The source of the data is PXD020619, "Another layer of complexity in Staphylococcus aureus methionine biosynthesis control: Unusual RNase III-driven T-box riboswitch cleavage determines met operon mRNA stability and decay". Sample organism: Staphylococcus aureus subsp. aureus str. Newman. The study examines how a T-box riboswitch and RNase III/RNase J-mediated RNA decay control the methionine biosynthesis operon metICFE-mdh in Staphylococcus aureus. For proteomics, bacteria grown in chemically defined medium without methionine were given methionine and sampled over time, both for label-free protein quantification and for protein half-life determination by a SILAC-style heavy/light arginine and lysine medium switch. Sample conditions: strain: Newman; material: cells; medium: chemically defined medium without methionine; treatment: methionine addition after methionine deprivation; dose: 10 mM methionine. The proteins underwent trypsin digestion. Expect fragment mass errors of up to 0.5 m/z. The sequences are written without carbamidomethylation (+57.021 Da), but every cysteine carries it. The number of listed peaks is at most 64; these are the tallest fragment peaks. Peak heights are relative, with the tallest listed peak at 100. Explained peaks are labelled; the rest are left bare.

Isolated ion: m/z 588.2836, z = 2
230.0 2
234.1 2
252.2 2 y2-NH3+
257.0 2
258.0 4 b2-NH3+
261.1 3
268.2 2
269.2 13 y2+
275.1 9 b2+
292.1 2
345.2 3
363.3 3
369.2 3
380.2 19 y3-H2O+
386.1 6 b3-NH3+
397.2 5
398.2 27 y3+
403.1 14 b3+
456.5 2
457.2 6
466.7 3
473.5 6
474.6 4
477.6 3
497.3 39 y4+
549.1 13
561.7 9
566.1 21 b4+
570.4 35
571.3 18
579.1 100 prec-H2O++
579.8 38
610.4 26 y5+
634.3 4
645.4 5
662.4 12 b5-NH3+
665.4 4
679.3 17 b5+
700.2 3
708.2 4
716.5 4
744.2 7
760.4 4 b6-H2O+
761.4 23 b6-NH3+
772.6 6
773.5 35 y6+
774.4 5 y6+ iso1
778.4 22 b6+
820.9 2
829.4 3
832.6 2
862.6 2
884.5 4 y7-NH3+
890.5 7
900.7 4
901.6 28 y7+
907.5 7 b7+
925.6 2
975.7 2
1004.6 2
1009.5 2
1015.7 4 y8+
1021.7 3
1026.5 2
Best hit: CNQYLVENK(+8.01)
Estimated confidence: 99%
Explained intensity: 66% | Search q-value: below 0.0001 | Neutral mass: 1174.553 Da | Residues whose order the peaks leave open: N8-K9